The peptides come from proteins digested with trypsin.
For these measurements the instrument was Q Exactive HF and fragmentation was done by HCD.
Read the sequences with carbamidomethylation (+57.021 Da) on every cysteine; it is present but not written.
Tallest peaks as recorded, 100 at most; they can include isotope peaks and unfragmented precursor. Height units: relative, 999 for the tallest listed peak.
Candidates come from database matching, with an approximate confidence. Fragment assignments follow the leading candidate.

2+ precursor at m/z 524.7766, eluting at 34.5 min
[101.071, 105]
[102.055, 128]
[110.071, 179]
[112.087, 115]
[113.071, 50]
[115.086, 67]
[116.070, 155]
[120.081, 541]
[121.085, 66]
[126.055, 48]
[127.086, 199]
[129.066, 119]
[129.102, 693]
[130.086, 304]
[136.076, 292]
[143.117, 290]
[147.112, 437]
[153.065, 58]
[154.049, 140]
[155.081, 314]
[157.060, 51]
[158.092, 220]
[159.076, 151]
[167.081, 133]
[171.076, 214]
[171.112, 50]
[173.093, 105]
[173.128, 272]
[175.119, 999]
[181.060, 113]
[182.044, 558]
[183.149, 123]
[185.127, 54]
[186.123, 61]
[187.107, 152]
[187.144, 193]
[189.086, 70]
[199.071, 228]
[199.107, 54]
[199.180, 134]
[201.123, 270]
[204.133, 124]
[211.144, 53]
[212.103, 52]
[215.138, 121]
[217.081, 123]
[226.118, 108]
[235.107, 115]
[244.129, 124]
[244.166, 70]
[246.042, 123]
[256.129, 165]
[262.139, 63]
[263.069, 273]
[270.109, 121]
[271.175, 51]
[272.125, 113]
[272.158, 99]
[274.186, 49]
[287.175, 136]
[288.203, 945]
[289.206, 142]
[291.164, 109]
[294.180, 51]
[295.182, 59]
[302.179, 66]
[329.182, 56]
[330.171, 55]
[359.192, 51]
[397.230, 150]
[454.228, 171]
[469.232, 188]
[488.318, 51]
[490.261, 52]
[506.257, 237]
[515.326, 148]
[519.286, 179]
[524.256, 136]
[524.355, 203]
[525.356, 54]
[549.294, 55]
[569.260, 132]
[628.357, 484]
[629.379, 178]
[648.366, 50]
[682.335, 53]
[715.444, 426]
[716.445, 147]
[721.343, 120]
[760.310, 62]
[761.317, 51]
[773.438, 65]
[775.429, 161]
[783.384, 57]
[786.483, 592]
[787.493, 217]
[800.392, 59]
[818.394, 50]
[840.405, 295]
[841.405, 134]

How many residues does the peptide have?
Residue count: 9.

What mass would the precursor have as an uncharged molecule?
By the relation M = (m/z − 1.00728) × 2, M is 1047.539 Da.

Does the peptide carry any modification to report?
Yes. The peptide carries the following: oxidation on M2.

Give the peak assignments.
175.12 = y1 | 274.19 = y2 | 515.33 = y4 | 715.44 = y6 | 786.48 = y7 | 263.07 = b2 | 158.09 = y1-NH3 | 199.07 = b2-CH4SO | 270.11 = b3-CH4SO | 101.07 = immonium Q | 112.09 = immonium R-NH3 | 716.45 = y6 13C | 787.49 = y7 13C

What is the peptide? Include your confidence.
DM(ox)ASIQLVR
Conf.: near certain, 99%

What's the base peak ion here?
m/z 175.119: y1, the last residue (R), charge 1+.

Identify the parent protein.
Protein-serine/threonine kinase (PHATRDRAFT_50961, B7G0X2), residues 50 to 58.